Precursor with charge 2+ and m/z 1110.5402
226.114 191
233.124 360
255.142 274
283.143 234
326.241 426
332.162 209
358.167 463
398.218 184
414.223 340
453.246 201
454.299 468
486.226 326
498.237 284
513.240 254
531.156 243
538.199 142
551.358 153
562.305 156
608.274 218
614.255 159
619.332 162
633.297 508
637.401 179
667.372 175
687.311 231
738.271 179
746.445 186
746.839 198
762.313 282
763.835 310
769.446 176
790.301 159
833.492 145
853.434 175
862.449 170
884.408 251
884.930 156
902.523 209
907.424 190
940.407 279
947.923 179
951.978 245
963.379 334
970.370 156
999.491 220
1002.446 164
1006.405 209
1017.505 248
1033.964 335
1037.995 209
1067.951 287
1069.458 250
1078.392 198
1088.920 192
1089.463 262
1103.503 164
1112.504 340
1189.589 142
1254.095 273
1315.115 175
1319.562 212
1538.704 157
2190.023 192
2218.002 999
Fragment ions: 326.241 b3, 358.167 y4, 454.299 b4, 486.226 y5, 551.358 b5, 633.297 y6, 687.311 y7-NH3, 902.523 b8, 947.923 y17^2
Assignment: VILQPDVHPGNC(cam)WAFQGPQG
Reliability: fair
Neutral mass: 2219.066 Da

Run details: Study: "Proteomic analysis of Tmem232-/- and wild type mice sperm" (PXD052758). Organism(s): Mus musculus. Conditions of this sample: material: sperm from caudal epididymis; time: 8 weeks old; multiplexed genotypes: Tmem232 knockout and wild type. Digestion of the proteins employed trypsin. The instrument was timsTOF Pro. Processing: isotope clusters collapsed and converted to charge 1; other peaks left as measured.